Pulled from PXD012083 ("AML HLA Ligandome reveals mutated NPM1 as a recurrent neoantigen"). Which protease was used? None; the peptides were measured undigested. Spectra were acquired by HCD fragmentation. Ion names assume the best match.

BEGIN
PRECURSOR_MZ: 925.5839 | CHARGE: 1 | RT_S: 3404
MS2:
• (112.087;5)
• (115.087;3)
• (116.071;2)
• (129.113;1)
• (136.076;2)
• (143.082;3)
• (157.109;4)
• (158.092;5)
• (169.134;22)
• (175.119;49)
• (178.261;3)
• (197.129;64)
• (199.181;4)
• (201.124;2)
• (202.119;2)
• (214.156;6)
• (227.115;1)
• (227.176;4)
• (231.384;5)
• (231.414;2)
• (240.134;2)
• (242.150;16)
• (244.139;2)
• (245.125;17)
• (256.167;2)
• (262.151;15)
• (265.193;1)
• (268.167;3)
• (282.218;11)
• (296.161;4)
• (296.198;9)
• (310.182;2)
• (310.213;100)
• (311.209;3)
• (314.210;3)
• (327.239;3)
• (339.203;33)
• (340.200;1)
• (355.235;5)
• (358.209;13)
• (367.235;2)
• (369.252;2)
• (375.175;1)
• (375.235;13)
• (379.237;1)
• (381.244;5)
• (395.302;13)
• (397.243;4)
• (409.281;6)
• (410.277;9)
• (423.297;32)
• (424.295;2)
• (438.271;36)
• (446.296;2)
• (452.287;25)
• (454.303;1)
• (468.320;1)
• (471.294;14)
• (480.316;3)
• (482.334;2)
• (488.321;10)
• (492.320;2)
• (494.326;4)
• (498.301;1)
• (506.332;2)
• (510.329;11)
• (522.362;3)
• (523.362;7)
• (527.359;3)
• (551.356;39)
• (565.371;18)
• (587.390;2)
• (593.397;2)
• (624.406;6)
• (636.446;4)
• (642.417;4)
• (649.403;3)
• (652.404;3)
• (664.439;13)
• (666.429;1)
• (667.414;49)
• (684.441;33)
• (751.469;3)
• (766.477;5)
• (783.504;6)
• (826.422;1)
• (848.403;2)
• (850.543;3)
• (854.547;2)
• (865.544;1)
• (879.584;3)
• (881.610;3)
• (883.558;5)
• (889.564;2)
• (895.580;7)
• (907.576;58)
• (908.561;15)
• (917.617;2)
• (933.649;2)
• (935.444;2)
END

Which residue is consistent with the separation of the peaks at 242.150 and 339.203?
The match is proline (P): gap 97.053, residue mass 97.053.

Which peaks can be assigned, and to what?
175.119 is y1+ | 262.151 is y2+ | 375.235 is y3+ | 488.321 is y4+ | 587.390 is y5+ | 684.441 is y6+ | 783.504 is y7+ | 854.547 is y8+ | 143.082 is b2+ | 242.150 is b3+ | 339.203 is b4+ | 438.271 is b5+ | 551.356 is b6+ | 664.439 is b7+ | 751.469 is b8+ | 157.109 is y1-H2O+ | 244.139 is y2-H2O+ | 471.294 is y4-NH3+ | 666.429 is y6-H2O+ | 667.414 is y6-NH3+ | 766.477 is y7-NH3+ | 115.087 is a2+ | 214.156 is a3+ | 311.209 is a4+ | 410.277 is a5+ | 523.362 is a6+ | 636.446 is a7+ | 907.576 is precursor-H2O+ | 908.561 is precursor-NH3+ | 169.134 is internal-VP-CO | 197.129 is internal-VP | 199.181 is internal-II-CO | 201.124 is internal-IS | 227.176 is internal-II | 268.167 is internal-AVP | 296.198 is internal-VPV | 310.213 is internal-PVI | 314.210 is internal-IIS | 367.235 is internal-AVPV | 409.281 is internal-VPVI | 423.297 is internal-PVII | 510.329 is internal-PVIIS | 112.087 is R-NH3 immonium | 129.113 is R immonium

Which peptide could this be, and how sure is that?
AAVPVIISR 99%

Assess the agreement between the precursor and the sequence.
Expected m/z 925.5829; deviation +1.1 ppm.